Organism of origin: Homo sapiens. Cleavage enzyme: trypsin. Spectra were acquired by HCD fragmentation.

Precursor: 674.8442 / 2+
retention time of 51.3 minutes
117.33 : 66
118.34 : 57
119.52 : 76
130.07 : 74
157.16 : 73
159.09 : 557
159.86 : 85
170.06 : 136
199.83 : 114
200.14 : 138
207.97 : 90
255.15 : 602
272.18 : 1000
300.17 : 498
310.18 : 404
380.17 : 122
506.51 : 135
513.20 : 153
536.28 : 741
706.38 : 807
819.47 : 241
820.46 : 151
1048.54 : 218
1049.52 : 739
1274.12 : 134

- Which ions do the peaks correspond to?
  y2 +YK 310.18
y4 +PQ[Deamidated] 536.28
y6 +GL 706.38
y7 +I 819.47
y9 +DD 1049.52
b2 +WL 300.17
a2 272.18
immonium W 159.09

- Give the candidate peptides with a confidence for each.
  #1 WLDDIGLPQ[Deamidated]YK (firm, 99%)

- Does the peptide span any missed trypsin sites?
  None present.